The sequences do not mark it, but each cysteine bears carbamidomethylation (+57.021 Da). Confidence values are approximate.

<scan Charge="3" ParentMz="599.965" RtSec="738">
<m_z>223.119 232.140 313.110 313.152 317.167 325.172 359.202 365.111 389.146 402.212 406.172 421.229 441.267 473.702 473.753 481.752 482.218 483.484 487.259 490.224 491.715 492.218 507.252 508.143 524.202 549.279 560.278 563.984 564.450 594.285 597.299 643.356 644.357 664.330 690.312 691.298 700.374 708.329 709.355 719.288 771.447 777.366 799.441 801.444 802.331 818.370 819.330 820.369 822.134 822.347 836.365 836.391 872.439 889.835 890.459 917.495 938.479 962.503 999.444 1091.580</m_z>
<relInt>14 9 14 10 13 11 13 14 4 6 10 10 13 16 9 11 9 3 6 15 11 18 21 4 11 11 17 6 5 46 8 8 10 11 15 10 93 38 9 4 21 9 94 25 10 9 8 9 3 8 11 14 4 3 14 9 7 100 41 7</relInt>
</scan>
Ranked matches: {"TRTQVGGVYQNSSSTGR": "99%"}
Intensity explained: 61%
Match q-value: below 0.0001
Precursor neutral mass: 1796.873 Da
Annotation:
* 232.14 = y2
* 507.25 = y5
* 594.29 = y6
* 708.33 = y7
* 836.39 = y8
* 999.44 = y9
* 359.20 = b3
* 487.26 = b4
* 643.36 = b6
* 700.37 = b7
* 799.44 = b8
* 962.50 = b9
* 481.75 = b9++
* 402.21 = y4-H2O
* 490.22 = y5-NH3
* 690.31 = y7-H2O
* 691.30 = y7-NH3
* 818.37 = y8-H2O
* 491.72 = y9-NH3++
* 771.45 = a8
* 406.17 = internal-YQN

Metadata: The sample was sourced from Flavobacterium johnsoniae. Conditions of this sample: medium: CYE medium. Proteins were subjected to digestion with trypsin. Measurements were performed with timsTOF Pro as the instrument.